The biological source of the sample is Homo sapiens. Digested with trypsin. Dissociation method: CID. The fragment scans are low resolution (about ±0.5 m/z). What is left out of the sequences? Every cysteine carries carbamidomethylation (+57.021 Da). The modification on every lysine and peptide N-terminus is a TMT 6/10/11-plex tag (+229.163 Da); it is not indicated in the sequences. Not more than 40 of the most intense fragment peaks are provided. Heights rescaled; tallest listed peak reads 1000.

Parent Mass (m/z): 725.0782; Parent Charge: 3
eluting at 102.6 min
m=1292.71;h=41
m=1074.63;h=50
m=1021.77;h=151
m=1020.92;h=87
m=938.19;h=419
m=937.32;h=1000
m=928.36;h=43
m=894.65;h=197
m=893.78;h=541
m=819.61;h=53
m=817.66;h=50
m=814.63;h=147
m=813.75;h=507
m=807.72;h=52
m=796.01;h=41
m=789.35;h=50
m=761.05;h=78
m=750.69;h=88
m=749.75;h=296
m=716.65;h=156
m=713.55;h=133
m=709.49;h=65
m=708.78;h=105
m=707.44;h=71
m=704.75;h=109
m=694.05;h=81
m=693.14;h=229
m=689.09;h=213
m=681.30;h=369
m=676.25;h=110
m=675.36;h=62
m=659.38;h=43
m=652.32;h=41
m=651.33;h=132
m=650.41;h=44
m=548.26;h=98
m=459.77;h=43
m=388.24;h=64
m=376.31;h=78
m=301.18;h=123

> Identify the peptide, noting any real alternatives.
KLFAPQQILQCSPAN
Est. probability: 99%
Alternatives: -

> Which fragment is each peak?
- y3, 301.18
- y4, 388.24
- b4++, 459.77
- y5, 548.26
- y6-NH3, 659.38
- y6, 676.25
- b8++, 693.14
- b9++, 749.75
- y7, 789.35
- b10++, 813.75
- a3, 819.61
- b11++, 893.78
- b12++, 937.32
- b14++, 1020.92

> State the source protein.
Thymidine kinase, cytosolic (TK1, P04183), residues 220 to 234.